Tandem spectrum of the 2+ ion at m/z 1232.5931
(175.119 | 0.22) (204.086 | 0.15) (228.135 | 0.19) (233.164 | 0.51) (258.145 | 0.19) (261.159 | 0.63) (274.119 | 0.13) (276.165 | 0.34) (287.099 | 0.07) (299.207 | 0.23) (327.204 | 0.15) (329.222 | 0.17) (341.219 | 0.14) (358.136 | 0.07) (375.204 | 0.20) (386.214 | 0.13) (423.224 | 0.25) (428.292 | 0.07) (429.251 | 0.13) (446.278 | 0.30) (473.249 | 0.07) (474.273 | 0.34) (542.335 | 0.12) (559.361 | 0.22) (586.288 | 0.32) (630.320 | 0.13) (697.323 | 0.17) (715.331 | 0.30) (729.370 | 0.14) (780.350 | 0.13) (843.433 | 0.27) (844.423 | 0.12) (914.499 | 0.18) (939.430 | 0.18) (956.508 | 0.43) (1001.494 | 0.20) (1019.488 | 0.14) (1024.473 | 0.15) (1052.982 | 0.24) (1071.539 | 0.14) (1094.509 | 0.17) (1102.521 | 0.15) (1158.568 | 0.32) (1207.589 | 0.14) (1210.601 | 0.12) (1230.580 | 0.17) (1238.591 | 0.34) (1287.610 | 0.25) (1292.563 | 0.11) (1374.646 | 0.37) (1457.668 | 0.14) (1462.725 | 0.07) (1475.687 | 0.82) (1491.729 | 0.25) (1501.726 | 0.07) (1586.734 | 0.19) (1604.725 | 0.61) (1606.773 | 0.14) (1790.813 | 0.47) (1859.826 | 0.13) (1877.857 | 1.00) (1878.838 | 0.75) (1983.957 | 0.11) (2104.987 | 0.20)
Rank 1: LFVGGISWETSESDLKEYFEK (confidence 90%)
Theoretical neutral mass: 2463.1846 Da
Explained intensity: 62%
Backbone bonds with an ion: 17 of 20
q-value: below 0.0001
Source protein: RRM domain-containing protein (DPMN_181670, A0A9D4DFQ5)
Residues: 28-48
Precursor neutral mass: 2463.172 Da
Residues the ladder does not order: L1-F2, F19-K21
Assigned peaks: 228.135 int GGI | 233.164 a2 | 258.145 y2-18 | 261.159 b2 | 274.119 int SW | 327.204 int VGGI | 423.224 y3 | 446.278 a5 | 474.273 b5 | 586.288 y4 | 697.323 y5-18 | 715.331 y5 | 843.433 y6 | 939.430 y15^2 | 956.508 y7 | 1024.473 y17^2 | 1052.982 y18^2 | 1071.539 y8 | 1102.521 y19^2 | 1158.568 y9 | 1287.610 y10 | 1374.646 y11 | 1457.668 y12-18 | 1475.687 y12 | 1586.734 y13-18 | 1604.725 y13 | 1790.813 y14 | 1859.826 y15-18 | 1877.857 y15 | 2104.987 y18

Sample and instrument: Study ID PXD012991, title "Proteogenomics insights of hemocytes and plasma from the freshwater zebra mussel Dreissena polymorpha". organism=Dreissena polymorpha. Digestion: trypsin. MS instrument: Q Exactive.